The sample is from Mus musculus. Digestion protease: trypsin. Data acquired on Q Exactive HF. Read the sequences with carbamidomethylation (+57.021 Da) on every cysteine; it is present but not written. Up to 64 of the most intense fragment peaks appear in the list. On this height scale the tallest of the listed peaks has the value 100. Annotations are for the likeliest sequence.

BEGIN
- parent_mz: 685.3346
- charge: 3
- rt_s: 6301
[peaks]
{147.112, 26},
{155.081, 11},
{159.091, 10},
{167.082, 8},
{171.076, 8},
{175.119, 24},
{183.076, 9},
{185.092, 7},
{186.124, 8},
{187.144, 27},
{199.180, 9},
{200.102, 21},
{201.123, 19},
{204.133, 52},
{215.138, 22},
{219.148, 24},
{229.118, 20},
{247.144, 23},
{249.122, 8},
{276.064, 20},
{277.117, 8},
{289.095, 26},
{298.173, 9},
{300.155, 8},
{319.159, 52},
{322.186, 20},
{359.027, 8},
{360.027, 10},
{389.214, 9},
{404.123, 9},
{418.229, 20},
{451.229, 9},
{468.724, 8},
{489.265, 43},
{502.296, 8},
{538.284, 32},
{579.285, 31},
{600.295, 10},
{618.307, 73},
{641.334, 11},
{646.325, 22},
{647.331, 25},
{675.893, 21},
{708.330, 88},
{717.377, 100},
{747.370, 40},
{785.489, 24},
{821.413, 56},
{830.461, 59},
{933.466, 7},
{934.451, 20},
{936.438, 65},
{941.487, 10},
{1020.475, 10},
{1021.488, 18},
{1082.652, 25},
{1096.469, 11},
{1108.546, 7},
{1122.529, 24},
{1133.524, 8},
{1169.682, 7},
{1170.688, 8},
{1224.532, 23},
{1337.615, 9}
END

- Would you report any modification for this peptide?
  The answer is no.

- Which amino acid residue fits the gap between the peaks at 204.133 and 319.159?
  Gap 115.026: aspartate (D), residue mass 115.027.

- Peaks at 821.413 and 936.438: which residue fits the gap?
  gap=115.025; residue=aspartate (D); residue mass=115.027

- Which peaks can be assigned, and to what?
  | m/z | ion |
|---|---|
| 147.112 | y1 |
| 204.133 | y2 |
| 319.159 | y3 |
| 418.229 | y4 |
| 489.265 | y5 |
| 618.307 | y6 |
| 717.377 | y7 |
| 830.461 | y8 |
| 322.186 | b3 |
| 451.229 | b4 |
| 579.285 | b5 |
| 708.330 | b6 |
| 821.413 | b7 |
| 936.438 | b8 |
| 468.724 | b8 2+ |
| 1096.469 | b9 |
| 1224.532 | b10 |
| 1337.615 | b11 |
| 186.124 | y2-H2O |
| 600.295 | y6-H2O |
| 941.487 | y9-NH3 |
| 201.123 | internal ID-CO |
| 229.118 | internal ID |
| 276.064 | internal DC |
| 289.095 | internal CQ |
| 300.155 | internal VEA |
| 404.123 | internal DCQ |

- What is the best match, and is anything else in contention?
  ALHEQEIDCQLVEAVDGK
Confidence: very high, 99%
Further peaks fit a co-eluting peptide: QASPSIVIALAGNK (2+), giving b2 200.102, y4 389.214, y5 502.296, y8 785.489, y11 1082.652, y12 1169.682